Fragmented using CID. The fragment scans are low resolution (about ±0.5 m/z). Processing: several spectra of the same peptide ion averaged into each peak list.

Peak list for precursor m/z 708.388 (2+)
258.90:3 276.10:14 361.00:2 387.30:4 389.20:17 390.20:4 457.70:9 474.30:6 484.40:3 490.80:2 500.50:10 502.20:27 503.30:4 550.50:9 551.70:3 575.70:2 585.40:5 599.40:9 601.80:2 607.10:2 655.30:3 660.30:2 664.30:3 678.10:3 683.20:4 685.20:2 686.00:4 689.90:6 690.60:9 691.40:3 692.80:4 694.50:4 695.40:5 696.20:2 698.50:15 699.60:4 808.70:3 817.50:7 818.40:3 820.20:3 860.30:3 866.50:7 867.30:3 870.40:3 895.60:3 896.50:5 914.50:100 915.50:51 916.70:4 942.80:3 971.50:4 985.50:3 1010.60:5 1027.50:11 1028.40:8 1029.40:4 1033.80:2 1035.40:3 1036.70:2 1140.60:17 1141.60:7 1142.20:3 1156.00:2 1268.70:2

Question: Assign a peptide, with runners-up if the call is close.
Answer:
1. FQILPPGIYPDR: 0.99

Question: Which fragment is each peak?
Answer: y3 (387.30), y7 (817.50), y8 (914.50), y8^2 (457.70), y9 (1027.50), y10 (1140.60), y11 (1268.70), b2 (276.10), b3 (389.20), b4 (502.20), b5 (599.40), b8 (866.50), y8-H2O (896.50), y9-NH3 (1010.60), b4-H2O (484.40), a4 (474.30), b3 iso1 (390.20), b4 iso1 (503.30), y7 iso1 (818.40), y8 iso1 (915.50), y9 iso1 (1028.40), y10 iso1 (1141.60)